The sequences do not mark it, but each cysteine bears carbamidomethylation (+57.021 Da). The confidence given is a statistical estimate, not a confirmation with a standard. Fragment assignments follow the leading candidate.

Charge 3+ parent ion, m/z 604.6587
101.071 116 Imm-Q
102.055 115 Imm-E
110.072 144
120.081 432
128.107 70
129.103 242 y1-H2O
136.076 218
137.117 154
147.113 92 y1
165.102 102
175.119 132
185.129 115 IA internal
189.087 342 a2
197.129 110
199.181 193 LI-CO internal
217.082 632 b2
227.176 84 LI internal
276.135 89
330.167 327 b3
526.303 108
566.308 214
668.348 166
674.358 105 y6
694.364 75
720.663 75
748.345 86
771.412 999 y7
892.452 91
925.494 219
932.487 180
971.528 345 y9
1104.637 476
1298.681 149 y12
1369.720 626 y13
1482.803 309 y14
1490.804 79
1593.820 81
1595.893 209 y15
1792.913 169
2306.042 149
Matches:
  SELIANNVSLPGGEQRK [high]
Modifications: none; Chemical formula: C76H130N24O27; Precursor error: +0.3 ppm; Bonds covered: 8 of 16; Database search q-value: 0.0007; Observed mass: 1810.954 Da; Order taken from the database: S1-E2, N6-V8, S9-L10, G12-R16

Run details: The sample was prepared from Gallus gallus. Conditions of this sample: material: mitotic chromosome scaffold; silac mix: SMC2 on versus SMC2 off. Proteins were proteolysed with trypsin. Measurements were performed with LTQ Orbitrap Velos as the instrument.